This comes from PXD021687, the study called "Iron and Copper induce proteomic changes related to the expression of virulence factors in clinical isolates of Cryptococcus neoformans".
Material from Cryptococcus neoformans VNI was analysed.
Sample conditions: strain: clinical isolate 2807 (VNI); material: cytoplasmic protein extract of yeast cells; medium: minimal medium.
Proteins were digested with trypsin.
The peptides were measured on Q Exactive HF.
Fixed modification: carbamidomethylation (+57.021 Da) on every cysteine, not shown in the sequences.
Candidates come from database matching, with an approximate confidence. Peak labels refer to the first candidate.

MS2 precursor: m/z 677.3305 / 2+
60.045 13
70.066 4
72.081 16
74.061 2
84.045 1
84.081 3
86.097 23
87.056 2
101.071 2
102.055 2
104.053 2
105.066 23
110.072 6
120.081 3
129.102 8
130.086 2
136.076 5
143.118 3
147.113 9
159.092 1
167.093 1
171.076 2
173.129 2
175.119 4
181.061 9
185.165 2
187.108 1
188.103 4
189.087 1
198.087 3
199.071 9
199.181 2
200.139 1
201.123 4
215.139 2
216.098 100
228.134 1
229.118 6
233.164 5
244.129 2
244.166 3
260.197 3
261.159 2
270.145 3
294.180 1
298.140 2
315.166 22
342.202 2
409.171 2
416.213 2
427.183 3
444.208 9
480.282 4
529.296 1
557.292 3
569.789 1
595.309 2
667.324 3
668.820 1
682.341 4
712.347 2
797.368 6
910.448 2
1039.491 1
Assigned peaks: {"147.11": "y1", "260.20": "y2", "480.28": "y4", "595.31": "y5", "682.34": "y6", "797.37": "y7", "910.45": "y8", "1039.49": "y9", "569.79": "y10²⁺", "216.10": "b2", "315.17": "b3", "444.21": "b4", "557.29": "b5", "129.10": "y1-H2O", "130.09": "y1-NH3", "198.09": "b2-H2O", "199.07": "b2-NH3", "298.14": "b3-NH3", "427.18": "b4-NH3", "60.05": "a1", "188.10": "a2", "416.21": "a4", "529.30": "a5", "668.82": "p-NH3²⁺", "200.14": "internal QV-CO", "201.12": "internal VE-CO", "228.13": "internal QV", "229.12": "internal VE", "342.20": "internal VEL", "72.08": "imm V", "84.05": "imm E-H2O", "84.08": "imm K-NH3", "86.10": "imm L/I", "101.07": "imm Q", "102.06": "imm E", "136.08": "imm Y"}
Likeliest peptide: SQVELDSDGYIK
Match probability: 99%
Modifications: none
Error: +0.3 ppm
Backbone bonds with an ion: 9 of 11
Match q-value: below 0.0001
Source protein: Thioredoxin reductase (CNAG_05847, J9VRX9)
Protein positions: 287-298
Observed mass: 1352.646 Da
Order not fixed by the main ion series: S1-Q2, G9-Y10